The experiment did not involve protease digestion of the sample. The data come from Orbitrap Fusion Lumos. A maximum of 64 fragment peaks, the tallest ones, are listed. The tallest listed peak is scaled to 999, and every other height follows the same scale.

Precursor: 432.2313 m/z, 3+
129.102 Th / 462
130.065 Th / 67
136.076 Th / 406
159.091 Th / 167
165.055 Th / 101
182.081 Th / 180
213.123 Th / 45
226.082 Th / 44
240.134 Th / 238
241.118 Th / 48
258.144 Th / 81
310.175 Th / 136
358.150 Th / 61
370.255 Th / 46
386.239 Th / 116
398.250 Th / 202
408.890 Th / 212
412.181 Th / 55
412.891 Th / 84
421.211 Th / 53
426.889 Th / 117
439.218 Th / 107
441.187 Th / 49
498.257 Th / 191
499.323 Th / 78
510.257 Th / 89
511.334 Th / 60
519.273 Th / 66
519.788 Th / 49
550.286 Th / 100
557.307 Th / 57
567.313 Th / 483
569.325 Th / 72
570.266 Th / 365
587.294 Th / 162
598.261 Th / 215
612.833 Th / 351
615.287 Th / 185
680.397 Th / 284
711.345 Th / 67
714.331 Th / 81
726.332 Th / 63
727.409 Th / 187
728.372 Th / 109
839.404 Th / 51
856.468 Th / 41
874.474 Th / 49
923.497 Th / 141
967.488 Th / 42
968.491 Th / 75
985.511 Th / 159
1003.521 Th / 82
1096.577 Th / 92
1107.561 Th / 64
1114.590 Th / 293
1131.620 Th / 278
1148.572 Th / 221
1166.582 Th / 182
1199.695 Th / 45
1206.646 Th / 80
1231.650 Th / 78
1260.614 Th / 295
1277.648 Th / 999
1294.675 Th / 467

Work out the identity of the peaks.
182.081 y1 +Y
310.175 y2 +K
439.218 y3 +E
567.313 y4 +K
680.397 y5 +I
923.497 y7 +GW
519.273 y8^2 +N
1166.582 y9 +E
258.144 b2 +KE
615.287 b5 +NGW
728.372 b6 +I
856.468 b7 +K
985.511 b8 +E
557.307 b9^2 +K
421.211 y3-H2O
550.286 y4-NH3
1148.572 y9-H2O
240.134 b2-H2O
241.118 b2-NH3
412.181 b4-NH3
598.261 b5-NH3
711.345 b6-NH3
968.491 b8-NH3
1096.577 b9-NH3
587.294 a5
1294.675 p
358.150 internal NGW
386.239 internal KEK
499.323 internal IKEK
136.076 immonium Y
159.091 immonium W

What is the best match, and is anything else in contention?
KENGWIKEKY
Estimated probability: 0.99

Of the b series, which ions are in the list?
b2, b5, b6, b7, b8 and b9.

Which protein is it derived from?
Coiled-coil domain-containing protein 82 (CCDC82, Q8N4S0), residues 515 to 524.